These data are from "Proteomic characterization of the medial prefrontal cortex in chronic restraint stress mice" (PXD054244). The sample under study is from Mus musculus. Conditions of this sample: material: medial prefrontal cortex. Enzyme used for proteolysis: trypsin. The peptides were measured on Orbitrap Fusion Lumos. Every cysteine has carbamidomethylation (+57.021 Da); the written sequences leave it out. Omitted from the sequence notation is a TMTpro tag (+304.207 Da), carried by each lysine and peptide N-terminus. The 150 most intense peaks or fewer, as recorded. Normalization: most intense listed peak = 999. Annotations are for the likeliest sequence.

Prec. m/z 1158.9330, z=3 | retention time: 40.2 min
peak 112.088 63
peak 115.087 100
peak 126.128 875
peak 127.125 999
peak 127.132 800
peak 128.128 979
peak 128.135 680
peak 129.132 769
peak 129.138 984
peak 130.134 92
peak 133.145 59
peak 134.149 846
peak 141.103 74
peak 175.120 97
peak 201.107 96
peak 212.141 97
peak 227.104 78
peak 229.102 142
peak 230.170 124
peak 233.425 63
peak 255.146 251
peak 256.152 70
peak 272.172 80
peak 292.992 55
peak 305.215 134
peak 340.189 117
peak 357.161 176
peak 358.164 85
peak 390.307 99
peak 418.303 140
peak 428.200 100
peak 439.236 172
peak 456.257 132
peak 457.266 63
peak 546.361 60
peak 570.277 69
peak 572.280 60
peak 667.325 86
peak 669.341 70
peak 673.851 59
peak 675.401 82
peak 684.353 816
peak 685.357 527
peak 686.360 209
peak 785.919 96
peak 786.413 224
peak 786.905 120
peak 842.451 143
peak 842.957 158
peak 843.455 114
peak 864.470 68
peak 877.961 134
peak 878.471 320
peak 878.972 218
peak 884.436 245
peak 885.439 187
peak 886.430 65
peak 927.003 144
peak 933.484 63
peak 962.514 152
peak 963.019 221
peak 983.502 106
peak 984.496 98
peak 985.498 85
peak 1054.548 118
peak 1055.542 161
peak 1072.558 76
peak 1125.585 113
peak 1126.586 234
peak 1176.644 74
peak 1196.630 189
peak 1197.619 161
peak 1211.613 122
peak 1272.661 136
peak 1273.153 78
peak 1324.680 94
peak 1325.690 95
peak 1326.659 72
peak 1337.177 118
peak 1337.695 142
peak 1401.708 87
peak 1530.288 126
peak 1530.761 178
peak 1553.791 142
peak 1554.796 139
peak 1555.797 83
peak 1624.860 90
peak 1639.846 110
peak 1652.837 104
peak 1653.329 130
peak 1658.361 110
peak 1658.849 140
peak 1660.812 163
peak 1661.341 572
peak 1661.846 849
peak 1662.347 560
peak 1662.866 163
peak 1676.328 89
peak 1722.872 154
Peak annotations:
  112.088 immonium R-NH3
  126.128 reporter ion
  127.125 reporter ion
  127.132 reporter ion
  128.128 reporter ion
  128.135 reporter ion
  129.132 reporter ion
  129.138 reporter ion
  130.134 reporter ion
  133.145 reporter ion
  134.149 reporter ion
  175.120 y1
  255.146 y2-NH3
  256.152 y2-NH3 isotope
  272.172 y2
  305.215 cleaved tag
  340.189 int(PEL)
  357.161 int(PMQ)
  358.164 int(PMQ) isotope
  390.307 a1
  418.303 b1
  428.200 int(APMQ)
  439.236 y4-NH3
  456.257 y4
  546.361 b3
  570.277 y5-NH3
  667.325 y6-NH3
  675.401 b4
  684.353 y6
  685.357 y6 isotope
  686.360 y6 2nd isotope
  785.919 b12^2
  842.451 b13^2
  842.957 b13^2 isotope
  843.455 b13^2 2nd isotope
  877.961 b14^2
  884.436 y8
  885.439 y8 isotope
  933.484 b6
  983.502 y9
  1054.548 y10
  1072.558 b7-NH3
  1125.585 y11
  1196.630 y12
  1324.680 y13
  1325.690 y13 isotope
  1553.791 b12-NH3
  1554.796 b12-NH3 isotope
  1555.797 b12-NH3 2nd isotope
Matches:
1. LGAEEERPGTPELAPAPMQAAAVAEPMPSPR (confidence 99%)
Elemental formula: C144[13C]7H245N39[15N]2O48S2; Mass error: +4.7 ppm; Explained intensity: 63%; Bond coverage: 17 of 30; Source protein: SH3 and multiple ankyrin repeat domains protein 3 (Shank3, Q4ACU6); Protein positions: 1225-1255